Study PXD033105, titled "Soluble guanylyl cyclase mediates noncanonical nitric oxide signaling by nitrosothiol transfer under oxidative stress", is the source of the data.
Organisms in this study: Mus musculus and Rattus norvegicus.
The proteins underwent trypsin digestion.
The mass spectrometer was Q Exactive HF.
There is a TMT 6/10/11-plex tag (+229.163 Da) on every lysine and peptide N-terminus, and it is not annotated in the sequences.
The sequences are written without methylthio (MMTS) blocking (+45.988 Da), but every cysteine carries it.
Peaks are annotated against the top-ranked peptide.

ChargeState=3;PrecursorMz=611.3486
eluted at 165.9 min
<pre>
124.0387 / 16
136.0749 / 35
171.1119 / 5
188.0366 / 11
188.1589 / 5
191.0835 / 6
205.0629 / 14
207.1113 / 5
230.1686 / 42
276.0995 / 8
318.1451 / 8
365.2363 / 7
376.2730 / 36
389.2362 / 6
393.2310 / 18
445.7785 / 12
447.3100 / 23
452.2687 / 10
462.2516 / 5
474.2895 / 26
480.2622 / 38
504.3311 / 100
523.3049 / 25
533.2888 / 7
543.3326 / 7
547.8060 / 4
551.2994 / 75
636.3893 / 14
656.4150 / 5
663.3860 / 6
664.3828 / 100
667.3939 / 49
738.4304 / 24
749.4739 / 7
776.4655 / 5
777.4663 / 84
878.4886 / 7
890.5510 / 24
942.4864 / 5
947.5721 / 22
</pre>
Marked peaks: y1 +K = 376.2730, y2 +A = 447.3100, y3 +G = 504.3311, y4 +Y = 667.3939, y5 +A = 738.4304, y7 +GM(ox) = 942.4864, b1 +Y = 393.2310, b2 +S = 480.2622, b3 +A = 551.2994, b4 +L = 664.3828, b5 +I = 777.4663, b6 +L = 890.5510, b7 +G = 947.5721, y7-CH4SO = 878.4886, b2-H2O = 462.2516, b3-H2O = 533.2888, a1 = 365.2363, a2 = 452.2687, a3 = 523.3049, a4 = 636.3893, a5 = 749.4739, int(LG) = 171.1119, int(GM(ox)) = 205.0629, int(GM(ox)A) = 276.0995, int(LGM(ox)) = 318.1451, imm(Y) = 136.0749, whole tag = 230.1686
Call: YSALILGM(ox)AYGAK [more likely than not, 75%]; alternatively YSALIIGM(ox)AYGAK [less likely, 25%]
Neutral mass: 1831.024 Da